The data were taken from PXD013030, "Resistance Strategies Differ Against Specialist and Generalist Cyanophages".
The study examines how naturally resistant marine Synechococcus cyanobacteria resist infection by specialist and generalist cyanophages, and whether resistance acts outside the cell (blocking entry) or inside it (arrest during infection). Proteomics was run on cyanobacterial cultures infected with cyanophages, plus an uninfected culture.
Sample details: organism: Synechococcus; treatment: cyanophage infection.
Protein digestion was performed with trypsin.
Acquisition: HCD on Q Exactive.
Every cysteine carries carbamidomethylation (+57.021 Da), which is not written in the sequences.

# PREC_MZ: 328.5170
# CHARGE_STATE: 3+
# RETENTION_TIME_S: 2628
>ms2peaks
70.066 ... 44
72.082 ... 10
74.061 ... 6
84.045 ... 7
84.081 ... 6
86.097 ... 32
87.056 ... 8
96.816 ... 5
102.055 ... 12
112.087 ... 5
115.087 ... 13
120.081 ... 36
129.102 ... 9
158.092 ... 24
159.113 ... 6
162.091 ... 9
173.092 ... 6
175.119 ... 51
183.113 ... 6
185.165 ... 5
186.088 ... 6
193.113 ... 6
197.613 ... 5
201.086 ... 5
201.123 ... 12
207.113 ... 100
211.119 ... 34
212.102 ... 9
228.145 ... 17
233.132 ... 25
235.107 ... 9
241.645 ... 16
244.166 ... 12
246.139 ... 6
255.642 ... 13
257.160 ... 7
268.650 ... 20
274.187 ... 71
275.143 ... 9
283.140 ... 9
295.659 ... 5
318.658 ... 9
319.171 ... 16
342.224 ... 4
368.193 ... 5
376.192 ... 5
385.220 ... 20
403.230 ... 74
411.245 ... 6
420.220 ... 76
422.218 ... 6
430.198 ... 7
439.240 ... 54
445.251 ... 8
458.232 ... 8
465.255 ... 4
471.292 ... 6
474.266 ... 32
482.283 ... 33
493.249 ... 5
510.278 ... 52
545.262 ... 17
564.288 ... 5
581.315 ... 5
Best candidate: ARPNAAEVR (prob. 99%)
Molecular formula: C40H70N16O13
Monoisotopic mass: 982.5308 Da
Mass error: -1.7 ppm
Matched intensity: 55%
Ions assigned: P immonium 70.066, V immonium 72.082, E-H2O immonium 84.045, N immonium 87.056, E immonium 102.055, R-NH3 immonium 112.087, y_1-NH3 158.092, AE-CO internal 173.092, y_1 175.119, NA internal 186.088, y_3-H2O++ 193.113, AE internal 201.086, b_2-NH3 211.119, PN internal 212.102, b_2 228.145, b_5++ 255.642, y_2-NH3 257.160, y_2 274.187, PNA internal 283.140, y_3-H2O 385.220, y_3 403.230, a_4 411.245, b_4-NH3 422.218, b_4 439.240, y_4 474.266, a_5 482.283, b_5-NH3 493.249, b_5 510.278, b_6-NH3 564.288, b_6 581.315